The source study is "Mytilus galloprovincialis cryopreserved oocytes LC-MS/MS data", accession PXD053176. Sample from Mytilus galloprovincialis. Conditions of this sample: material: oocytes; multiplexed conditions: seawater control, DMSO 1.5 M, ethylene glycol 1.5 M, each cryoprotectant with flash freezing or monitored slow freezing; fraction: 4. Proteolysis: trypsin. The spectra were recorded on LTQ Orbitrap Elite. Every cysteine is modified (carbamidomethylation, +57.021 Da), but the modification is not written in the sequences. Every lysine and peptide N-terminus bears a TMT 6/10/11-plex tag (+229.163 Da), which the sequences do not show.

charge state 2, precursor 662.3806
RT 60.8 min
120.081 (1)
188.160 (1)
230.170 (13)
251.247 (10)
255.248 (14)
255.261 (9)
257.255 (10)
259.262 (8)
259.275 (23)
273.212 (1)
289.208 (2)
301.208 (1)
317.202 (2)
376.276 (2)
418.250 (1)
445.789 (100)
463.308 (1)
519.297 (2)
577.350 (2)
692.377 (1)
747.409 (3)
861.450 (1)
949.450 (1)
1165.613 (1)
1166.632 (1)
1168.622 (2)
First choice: STTIDNSK
P(correct): 0.90
Formula: C50[13C]8H100N12[15N]2O20
Precursor error: +1.4 ppm
Share of listed intensity explained: 14%
Cleavages seen: 7 of 7
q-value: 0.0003
Protein match: Uncharacterized protein (MGAL_10B089122, A0A8B6C451)
Taxon: Mytilus galloprovincialis
Residues the ladder does not order: none
Peak identities:
mz,ion
230.17,intact tag
289.21,a1
317.20,b1
376.28,y1
418.25,b2
463.31,y2
519.30,b3
577.35,y3
692.38,y4
747.41,b5
861.45,b6